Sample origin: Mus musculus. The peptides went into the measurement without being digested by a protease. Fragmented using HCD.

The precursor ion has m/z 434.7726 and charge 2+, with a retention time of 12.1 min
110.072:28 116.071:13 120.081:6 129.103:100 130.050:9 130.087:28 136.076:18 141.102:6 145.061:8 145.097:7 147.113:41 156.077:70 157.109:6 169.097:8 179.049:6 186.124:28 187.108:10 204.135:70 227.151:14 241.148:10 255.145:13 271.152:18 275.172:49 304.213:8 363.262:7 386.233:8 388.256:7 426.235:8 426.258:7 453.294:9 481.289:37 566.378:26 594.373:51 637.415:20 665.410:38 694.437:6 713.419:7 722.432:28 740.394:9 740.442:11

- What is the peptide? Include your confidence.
  RNPLIAGK
Probability correct: 99%

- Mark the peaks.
  y1-H2O at 129.103 | y1-NH3 at 130.087 | y1 at 147.113 | y2-H2O at 186.124 | y2-NH3 at 187.108 | y2 at 204.135 | b4²⁺ at 241.148 | b2 at 271.152 | y3 at 275.172 | y4 at 388.256 | parent-NH3²⁺ at 426.258 | a4 at 453.294 | b4 at 481.289 | a5 at 566.378 | b5 at 594.373 | a6 at 637.415 | b6 at 665.410 | a7 at 694.437 | b7 at 722.432